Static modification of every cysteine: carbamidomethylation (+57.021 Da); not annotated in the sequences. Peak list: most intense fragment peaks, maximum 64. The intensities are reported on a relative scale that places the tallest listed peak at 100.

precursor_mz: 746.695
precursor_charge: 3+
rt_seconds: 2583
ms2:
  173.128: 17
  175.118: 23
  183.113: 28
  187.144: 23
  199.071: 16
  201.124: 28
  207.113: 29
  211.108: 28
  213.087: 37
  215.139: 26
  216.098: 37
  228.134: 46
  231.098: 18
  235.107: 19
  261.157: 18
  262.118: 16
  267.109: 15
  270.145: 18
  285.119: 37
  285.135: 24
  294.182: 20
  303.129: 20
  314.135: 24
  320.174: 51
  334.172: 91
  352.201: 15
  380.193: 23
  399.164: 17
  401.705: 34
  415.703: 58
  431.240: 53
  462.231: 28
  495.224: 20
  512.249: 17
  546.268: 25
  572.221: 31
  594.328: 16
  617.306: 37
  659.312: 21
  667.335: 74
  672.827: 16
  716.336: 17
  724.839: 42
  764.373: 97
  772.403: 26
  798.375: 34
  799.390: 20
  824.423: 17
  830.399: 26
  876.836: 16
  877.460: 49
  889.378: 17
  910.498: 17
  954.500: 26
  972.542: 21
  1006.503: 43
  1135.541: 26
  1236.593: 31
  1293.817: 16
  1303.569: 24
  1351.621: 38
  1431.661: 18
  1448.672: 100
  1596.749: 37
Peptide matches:
1. INTNSIFPDTEEIFADHFK - almost certain
Modified residues: none
Calculated mass: 2237.0641 Da
Matched intensity: 42%
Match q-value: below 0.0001
Protein: VWFA domain-containing protein (Fjoh_2058, A5FI82)
Position in protein: 986-1004
Organism: Flavobacterium johnsoniae
Observed mass: 2237.063 Da
Fragment annotation: b2-17 at 211.108; b2 at 228.134; internal-TNS-18 at 285.119; y2 at 294.182; internal-TNS at 303.129; internal-PDT at 314.135; y3 at 431.240; b5-18 at 512.249; y4 at 546.268; internal-PDTEE at 572.221; y5 at 617.306; y12(2+) at 724.839; y6 at 764.373; b7-18 at 772.403; y13(2+) at 798.375; y7 at 877.460; y8 at 1006.503; y9 at 1135.541; y10 at 1236.593; y11 at 1351.621; y12 at 1448.672

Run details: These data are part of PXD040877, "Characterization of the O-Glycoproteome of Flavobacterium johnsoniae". This sample is of Flavobacterium johnsoniae UW101 origin. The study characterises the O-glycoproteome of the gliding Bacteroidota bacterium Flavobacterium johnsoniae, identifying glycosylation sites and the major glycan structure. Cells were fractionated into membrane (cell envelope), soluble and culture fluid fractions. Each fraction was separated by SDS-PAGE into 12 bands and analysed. The sample: strain: UW101; extract: SDS-PAGE gel bands, trypsin digest. For digestion, trypsin was used. The instrument used was Orbitrap Fusion Lumos.